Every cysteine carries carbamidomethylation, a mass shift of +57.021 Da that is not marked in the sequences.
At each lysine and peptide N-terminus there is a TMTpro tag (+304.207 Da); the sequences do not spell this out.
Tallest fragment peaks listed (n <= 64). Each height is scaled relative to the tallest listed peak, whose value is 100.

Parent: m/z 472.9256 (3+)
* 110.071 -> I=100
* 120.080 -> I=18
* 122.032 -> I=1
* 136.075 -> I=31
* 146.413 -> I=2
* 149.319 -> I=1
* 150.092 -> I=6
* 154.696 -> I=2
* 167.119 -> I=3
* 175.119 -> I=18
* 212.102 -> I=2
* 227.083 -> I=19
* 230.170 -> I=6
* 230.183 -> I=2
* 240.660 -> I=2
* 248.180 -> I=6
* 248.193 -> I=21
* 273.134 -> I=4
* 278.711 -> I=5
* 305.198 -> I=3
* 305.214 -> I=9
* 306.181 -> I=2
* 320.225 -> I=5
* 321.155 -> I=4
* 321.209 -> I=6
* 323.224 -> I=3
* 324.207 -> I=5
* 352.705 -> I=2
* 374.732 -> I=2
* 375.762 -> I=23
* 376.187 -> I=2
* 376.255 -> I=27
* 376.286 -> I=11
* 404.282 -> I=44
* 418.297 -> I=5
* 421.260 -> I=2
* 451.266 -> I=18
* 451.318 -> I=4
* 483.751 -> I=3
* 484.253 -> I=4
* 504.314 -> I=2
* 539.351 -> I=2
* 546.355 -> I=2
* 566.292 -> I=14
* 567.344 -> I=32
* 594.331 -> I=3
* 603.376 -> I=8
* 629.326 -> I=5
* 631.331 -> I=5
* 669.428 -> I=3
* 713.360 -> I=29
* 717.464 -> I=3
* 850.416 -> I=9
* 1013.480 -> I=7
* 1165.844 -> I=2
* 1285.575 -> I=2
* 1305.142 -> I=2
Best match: VYHFDLYR
Probability correct: 0.99
Modifications: only the fixed ones
Formula: C62[13C]7H98N14[15N]2O16
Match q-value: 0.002
Observed mass: 1415.755 Da
Stretches of unproven order: L6-Y7
Peak annotations: 175.119 y1, 451.266 y3, 566.292 y4, 713.360 y5, 850.416 y6, 1013.480 y7, 404.282 b1, 567.344 b2, 352.705 b3++, 483.751 b5++, 321.155 y2-NH3, 376.286 a1, 539.351 a2, 376.187 int. FDL, 110.071 immonium H, 120.080 immonium F, 136.075 immonium Y, 305.214 cleaved tag

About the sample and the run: Digestion of the proteins employed trypsin. For these measurements the instrument was Orbitrap Exploris 480. These are deconvoluted peaks, so an ion of higher charge, the precursor included, can appear at its 1+ m/z.